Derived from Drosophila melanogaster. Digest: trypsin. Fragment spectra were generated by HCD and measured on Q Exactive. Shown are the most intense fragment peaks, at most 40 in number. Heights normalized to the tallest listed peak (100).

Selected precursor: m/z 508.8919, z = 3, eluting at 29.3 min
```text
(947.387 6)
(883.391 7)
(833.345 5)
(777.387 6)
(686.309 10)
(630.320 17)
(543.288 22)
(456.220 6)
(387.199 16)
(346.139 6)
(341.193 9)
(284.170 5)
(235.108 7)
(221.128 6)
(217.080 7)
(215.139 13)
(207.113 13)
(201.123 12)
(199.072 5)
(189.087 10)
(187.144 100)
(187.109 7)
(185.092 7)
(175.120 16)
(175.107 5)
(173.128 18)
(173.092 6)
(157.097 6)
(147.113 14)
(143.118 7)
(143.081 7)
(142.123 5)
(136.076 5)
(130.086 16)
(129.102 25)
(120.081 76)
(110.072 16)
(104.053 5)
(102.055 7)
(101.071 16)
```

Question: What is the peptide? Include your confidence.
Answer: TIDTFNM[Oxidation]TEDGHK (99%)

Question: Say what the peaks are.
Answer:
imm. E 102.055
imm. M 104.053
imm. H 110.072
imm. F 120.081
y1-H2O 129.102
y1-NH3 130.086
y1 147.113
a2 187.144
internal DT-CO 189.087
internal DT-H2O 199.072
b2 215.139
internal DT 217.080
y2 284.170
y3 341.193
y4 456.220
y6 686.309
y7 833.345
y8-CH4SO 883.391
y8 947.387